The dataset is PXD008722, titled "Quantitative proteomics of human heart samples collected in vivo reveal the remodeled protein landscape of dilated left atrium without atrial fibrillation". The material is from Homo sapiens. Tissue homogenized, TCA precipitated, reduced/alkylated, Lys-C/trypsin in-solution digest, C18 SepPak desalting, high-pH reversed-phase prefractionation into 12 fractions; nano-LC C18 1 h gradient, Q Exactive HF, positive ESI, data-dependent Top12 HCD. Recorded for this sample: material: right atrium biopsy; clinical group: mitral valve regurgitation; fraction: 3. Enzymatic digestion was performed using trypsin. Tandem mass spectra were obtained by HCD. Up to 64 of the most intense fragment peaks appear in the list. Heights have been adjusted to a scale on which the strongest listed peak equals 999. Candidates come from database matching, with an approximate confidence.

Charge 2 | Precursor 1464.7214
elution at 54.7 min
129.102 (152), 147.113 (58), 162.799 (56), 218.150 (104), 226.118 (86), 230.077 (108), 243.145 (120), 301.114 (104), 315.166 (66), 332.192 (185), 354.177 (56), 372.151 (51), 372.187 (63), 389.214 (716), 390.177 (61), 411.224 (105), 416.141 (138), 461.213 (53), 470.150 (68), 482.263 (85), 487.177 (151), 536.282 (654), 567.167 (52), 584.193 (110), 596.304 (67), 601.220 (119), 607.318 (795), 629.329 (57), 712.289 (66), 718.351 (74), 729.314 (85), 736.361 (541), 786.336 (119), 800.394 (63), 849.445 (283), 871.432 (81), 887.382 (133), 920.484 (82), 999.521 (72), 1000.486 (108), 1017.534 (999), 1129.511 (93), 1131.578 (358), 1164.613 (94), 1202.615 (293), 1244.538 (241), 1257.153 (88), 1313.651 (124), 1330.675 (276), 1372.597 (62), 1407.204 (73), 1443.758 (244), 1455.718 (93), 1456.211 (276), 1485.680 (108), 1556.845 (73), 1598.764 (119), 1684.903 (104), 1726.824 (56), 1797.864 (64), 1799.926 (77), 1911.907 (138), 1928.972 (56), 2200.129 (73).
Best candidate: DNAN[+0.9840]ANKGTLEDQIIQANPALEAFGNAK (confidence 0.98)
Explained intensity: 95%; Backbone bonds with an ion: 27 of 27; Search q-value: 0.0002; From protein: Myosin-6 (MYH6, P13533); Species: Homo sapiens; Measured neutral mass: 2927.428 Da; Order not fixed by the main ion series: none
Interpreted peaks:
1017.534  y10
607.318  y6
389.214  y4
536.282  y5
736.361  y7
1131.578  y11
1202.615  y12
849.445  y8
1330.675  y13
1456.211  precursor-NH3 2+
1443.758  y14
1244.538  b12
332.192  y3
129.102  y1-H2O
487.177  b5
416.141  b4
1911.907  b18
887.382  b9
1313.651  y13-NH3
243.145  internal NK
786.336  b8
601.220  b6
1598.764  b15
584.193  b6-NH3
1485.680  b14
230.077  b2
411.224  internal PALE
1684.903  y16
301.114  b3
218.150  y2
1164.613  y22 2+
1129.511  b11
1455.718  precursor-H2O 2+
1257.153  y24 2+
729.314  b7
482.263  internal PALEA
920.484  y9
1799.926  y17
718.351  y7-H2O
2200.129  y21
1407.204  y27 2+
1556.845  y15
999.521  y10-H2O
470.150  b5-NH3
712.289  b7-NH3
315.166  y3-NH3
1797.864  b17
372.187  y4-NH3
1372.597  b13
390.177  internal AFGN
147.113  y1
629.329  internal PALEAF
1726.824  b16
354.177  internal ANPA
1928.972  y18
372.151  internal NAN[+0.9840]A